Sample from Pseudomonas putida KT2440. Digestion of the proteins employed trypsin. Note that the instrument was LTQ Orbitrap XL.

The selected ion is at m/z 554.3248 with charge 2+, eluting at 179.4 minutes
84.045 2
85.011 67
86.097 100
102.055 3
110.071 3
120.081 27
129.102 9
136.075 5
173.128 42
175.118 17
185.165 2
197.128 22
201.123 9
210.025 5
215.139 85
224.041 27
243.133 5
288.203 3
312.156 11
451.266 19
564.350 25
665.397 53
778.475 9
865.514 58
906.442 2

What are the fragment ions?
175.118 = y1, 288.203 = y2, 451.266 = y3, 564.350 = y4, 665.397 = y5, 778.475 = y6, 865.514 = y7, 243.133 = b2, 312.156 = b3-H2O, 102.055 = a1, 215.139 = a2, 173.128 = internal IS-CO, 201.123 = internal IS, 84.045 = imm. E-H2O, 86.097 = imm. L/I, 136.075 = imm. Y

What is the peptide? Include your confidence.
{"EISLTLYIR": "99%"}

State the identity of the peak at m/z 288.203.
The peak at m/z 288.203 comes from y2, that is, the last 2 residues (IR), charge 1+.